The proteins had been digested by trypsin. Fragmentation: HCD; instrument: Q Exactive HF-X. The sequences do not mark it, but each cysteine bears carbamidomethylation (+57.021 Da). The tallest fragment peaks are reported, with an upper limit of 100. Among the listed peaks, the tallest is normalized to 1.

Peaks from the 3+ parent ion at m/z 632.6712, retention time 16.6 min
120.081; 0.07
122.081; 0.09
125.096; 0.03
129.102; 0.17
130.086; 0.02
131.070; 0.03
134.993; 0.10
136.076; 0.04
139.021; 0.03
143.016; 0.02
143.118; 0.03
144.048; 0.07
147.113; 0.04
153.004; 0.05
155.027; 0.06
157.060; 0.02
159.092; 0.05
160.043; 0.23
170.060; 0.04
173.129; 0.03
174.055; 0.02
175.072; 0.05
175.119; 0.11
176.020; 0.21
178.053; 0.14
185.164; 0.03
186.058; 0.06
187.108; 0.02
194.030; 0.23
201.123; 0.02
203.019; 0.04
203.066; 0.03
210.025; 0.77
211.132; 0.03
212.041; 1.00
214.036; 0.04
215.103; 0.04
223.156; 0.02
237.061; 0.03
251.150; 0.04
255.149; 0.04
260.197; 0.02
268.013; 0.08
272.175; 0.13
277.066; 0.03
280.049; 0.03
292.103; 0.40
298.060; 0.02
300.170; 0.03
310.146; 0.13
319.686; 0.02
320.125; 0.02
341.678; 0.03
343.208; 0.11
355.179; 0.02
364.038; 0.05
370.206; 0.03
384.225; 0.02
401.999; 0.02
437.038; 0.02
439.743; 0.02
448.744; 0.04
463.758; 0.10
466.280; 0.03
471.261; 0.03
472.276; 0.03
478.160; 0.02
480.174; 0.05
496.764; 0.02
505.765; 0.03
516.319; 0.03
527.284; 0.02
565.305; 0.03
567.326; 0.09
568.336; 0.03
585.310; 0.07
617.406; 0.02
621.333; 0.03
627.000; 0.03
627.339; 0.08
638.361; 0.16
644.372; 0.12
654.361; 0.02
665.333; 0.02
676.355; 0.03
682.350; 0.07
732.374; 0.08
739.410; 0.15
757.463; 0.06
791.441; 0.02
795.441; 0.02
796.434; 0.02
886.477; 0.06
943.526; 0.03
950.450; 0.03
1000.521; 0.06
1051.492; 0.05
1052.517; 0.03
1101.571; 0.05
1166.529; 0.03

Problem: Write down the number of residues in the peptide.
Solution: Residue count: 16.

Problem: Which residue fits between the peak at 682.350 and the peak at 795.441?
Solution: Subtraction gives 113.091, which matches the residue mass of leucine or isoleucine (L/I) (113.084).

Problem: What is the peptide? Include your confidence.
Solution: DSTKLHLTNFTATYKR [near certain]

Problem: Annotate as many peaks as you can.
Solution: 175.119 is y(1), 466.280 is y(3), 567.326 is y(4), 638.361 is y(5), 319.686 is y(5)(2+), 739.410 is y(6), 370.206 is y(6)(2+), 886.477 is y(7), 1000.521 is y(8), 1101.571 is y(9), 676.355 is y(11)(2+), 203.066 is b(2), 682.350 is b(6), 341.678 is b(6)(2+), 795.441 is b(7), 448.744 is b(8)(2+), 505.765 is b(9)(2+), 665.333 is b(12)(2+), 621.333 is y(5)-NH3, 527.284 is b(5)-H2O, 439.743 is b(8)-H2O(2+), 496.764 is b(9)-H2O(2+), 175.072 is a(2), 627.000 is precursor-NH3(3+), 120.081 is F immonium, 136.076 is Y immonium

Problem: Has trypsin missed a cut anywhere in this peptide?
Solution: Yes: after K4 and K15 (2 in all).

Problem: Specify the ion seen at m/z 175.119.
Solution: That peak, m/z 175.119, is y(1): the last residue (R), charge 1+.